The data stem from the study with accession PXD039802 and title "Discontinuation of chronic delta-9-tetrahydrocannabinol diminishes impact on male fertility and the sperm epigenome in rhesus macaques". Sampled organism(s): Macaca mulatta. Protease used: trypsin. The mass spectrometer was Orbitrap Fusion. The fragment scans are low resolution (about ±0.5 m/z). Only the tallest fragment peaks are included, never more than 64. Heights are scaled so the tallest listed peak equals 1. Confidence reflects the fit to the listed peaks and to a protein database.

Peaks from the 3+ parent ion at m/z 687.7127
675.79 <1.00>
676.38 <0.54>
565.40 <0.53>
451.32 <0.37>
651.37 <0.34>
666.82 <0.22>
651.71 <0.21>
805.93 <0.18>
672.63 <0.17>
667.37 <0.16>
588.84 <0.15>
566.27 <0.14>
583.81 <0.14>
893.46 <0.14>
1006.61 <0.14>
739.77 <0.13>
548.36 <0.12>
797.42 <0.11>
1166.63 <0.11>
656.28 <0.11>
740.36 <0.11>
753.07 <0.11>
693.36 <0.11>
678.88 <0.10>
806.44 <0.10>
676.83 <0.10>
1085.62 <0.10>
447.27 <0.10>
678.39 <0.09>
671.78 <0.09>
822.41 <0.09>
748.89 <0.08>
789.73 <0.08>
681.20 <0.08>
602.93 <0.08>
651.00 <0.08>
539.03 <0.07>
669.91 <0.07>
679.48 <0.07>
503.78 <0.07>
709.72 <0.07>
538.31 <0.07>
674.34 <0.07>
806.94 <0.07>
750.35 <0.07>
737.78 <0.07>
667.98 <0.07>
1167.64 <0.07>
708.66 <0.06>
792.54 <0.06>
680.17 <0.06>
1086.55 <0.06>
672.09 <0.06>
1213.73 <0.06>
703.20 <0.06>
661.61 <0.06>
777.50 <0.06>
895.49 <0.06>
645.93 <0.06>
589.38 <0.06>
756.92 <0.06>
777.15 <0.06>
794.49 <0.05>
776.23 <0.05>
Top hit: (tmtpro)-QIEFALC(cam)TTQNK(tmtpro) - firm
PTMs: a TMTpro tag on the N-terminus, carbamidomethylation on C7 and a TMTpro tag on K12; Chemical formula: C78[13C]14H151N19[15N]4O27S; Theoretical neutral mass: 2060.1222 Da
Assignments:
m/z 451.32: y1
m/z 503.78: b6^2
m/z 548.36: y2-NH3
m/z 565.40: y2
m/z 566.27: y2 13C
m/z 583.81: b7^2
m/z 675.79: b9-H2O^2
m/z 693.36: y3
m/z 748.89: b10^2
m/z 777.50: y4-NH3
m/z 794.49: y4
m/z 805.93: b11^2 or y11-H2O^2
m/z 822.41: b4
m/z 893.46: b5
m/z 895.49: y5
m/z 1006.61: b6
m/z 1166.63: b7
m/z 1167.64: b7 13C